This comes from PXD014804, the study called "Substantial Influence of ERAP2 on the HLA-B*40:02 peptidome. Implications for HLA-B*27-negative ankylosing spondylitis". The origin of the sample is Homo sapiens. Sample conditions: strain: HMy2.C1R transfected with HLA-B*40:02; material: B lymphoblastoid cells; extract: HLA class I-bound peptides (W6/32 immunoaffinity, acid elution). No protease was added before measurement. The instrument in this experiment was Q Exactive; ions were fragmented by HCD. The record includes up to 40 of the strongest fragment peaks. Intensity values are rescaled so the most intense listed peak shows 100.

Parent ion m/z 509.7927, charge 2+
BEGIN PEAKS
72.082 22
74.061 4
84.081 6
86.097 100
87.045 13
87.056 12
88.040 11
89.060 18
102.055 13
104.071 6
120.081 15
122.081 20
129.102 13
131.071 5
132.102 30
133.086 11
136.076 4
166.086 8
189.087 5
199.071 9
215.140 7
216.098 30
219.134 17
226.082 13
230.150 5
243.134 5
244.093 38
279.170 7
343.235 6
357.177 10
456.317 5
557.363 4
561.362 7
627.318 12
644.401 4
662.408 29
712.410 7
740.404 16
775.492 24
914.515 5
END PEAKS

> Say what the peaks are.
74.061 (T immonium); 84.081 (K-NH3 immonium); 86.097 (L/I immonium); 87.056 (a(1)); 102.055 (E immonium); 132.102 (y(1)); 189.087 (int(TS)); 215.140 (int(IT)); 216.098 (a(2)); 219.134 (y(2)); 226.082 (b(2)-H2O); 230.150 (int(TK)); 243.134 (int(EI)); 244.093 (b(2)); 343.235 (int(ITK)); 357.177 (b(3)); 456.317 (int(ITKL)); 561.362 (y(5)); 644.401 (y(6)-H2O); 662.408 (y(6)); 775.492 (y(7))

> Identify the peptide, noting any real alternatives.
NEITKLTSL
Confidence: very high

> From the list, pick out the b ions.
b2 and b3.

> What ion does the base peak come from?
m/z 86.097 is due to L/I immonium, that is, the immonium ion of leucine or isoleucine.